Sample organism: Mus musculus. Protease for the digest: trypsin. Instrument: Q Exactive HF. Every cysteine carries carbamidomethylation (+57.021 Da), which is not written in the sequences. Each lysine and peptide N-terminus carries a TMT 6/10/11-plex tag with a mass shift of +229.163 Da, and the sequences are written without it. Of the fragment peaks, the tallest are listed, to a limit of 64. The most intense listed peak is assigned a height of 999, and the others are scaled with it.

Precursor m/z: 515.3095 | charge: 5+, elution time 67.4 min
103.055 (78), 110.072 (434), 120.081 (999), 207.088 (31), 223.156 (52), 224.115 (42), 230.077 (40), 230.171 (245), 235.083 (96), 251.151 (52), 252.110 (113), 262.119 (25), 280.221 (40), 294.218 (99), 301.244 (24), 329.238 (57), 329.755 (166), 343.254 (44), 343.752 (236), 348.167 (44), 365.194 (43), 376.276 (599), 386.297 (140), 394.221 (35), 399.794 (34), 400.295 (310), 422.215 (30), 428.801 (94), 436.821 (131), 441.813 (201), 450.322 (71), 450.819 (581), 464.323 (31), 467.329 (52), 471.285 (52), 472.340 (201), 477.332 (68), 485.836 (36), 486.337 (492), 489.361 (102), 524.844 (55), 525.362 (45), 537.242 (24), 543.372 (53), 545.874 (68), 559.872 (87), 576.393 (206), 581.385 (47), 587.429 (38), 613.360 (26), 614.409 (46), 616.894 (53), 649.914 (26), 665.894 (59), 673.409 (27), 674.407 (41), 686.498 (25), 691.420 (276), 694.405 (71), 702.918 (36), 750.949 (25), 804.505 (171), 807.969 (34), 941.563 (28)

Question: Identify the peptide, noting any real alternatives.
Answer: KVITAFNDGLNHLDSLK [0.99]

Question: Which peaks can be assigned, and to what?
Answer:
imm H: 110.072
imm F: 120.081
internal HL-CO: 223.156
internal NH-CO: 224.115
internal ND: 230.077
intact tag: 230.171
internal HL: 251.151
internal NH: 252.110
internal FN: 262.119
b1++: 294.218
b2++: 343.752
internal LNH: 365.194
y1: 376.276
b3++: 400.295
internal GLNH: 422.215
b4-H2O++: 441.813
b4++: 450.819
y6++: 471.285
b5-H2O++: 477.332
b5++: 486.337
y2: 489.361
b6++: 559.872
y3: 576.393
b1: 587.429
y9++: 613.360
b7++: 616.894
b8-NH3++: 665.894
y4-H2O: 673.409
b8++: 674.407
b2: 686.498
y4: 691.420
b9-NH3++: 694.405
b9++: 702.918
b10-NH3++: 750.949
y5: 804.505
b11-NH3++: 807.969
y6: 941.563

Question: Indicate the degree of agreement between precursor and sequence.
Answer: The error is +4.6 ppm relative to the theoretical m/z of 515.3071.

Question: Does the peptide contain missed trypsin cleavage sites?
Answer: missed=1; after K1.

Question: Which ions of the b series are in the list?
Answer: b1, b2, b3, b4, b5, b6, b7, b8 and b9.

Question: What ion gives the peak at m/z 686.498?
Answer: The annotation at m/z 686.498 is b2, which stands for the first 2 residues (KV), charge 1+.